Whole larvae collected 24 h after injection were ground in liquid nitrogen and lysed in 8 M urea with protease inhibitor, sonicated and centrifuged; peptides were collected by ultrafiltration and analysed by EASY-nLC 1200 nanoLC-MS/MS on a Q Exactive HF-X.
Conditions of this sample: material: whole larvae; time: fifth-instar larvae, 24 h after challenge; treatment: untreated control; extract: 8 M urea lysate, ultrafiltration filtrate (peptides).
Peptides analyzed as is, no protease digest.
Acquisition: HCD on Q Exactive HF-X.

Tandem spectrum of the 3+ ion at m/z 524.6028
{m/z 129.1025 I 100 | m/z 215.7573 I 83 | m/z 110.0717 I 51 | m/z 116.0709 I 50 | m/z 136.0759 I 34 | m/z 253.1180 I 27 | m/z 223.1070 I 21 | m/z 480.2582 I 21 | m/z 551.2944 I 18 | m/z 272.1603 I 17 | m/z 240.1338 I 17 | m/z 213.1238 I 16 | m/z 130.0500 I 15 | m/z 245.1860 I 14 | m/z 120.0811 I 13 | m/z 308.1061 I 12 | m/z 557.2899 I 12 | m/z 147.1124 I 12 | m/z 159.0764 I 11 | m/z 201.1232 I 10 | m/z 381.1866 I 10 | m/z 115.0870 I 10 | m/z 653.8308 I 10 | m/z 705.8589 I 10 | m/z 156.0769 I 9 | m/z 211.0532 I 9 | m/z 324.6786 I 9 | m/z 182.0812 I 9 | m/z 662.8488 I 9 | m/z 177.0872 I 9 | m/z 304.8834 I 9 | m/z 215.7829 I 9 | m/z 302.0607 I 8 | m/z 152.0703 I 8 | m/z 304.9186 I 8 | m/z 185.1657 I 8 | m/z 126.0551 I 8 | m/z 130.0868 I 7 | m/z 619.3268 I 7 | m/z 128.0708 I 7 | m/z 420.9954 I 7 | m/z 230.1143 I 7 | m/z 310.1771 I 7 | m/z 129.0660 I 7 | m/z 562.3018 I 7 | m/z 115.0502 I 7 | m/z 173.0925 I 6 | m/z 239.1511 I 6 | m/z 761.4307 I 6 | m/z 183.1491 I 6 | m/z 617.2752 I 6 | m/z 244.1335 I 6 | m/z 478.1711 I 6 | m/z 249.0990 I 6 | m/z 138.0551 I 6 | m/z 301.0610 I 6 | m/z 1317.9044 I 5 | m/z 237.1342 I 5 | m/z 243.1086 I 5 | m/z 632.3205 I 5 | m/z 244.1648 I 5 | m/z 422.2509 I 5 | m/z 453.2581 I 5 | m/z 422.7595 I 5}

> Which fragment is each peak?
m/z 177.0872: y2
m/z 244.1335: b3
m/z 381.1866: b4
m/z 480.2582: b5
m/z 551.2944: b6
m/z 324.6786: b7 2+
m/z 761.4307: b8
m/z 562.3018: b12 2+
m/z 619.3268: b13 2+
m/z 662.8488: b14 2+
m/z 159.0764: y2-H2O
m/z 230.1143: y3-H2O
m/z 705.8589: y15-NH3 2+
m/z 653.8308: b14-H2O 2+
m/z 110.0717: immonium H

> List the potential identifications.
GSVHVAPLPGHANSAAS
Probability correct: 99%

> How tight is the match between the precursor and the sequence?
By calculation the m/z is 524.6023, which means an error of +0.9 ppm.

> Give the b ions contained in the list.
b3, b4, b5, b6, b7, b8, b12, b13 and b14.

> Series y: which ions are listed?
y2.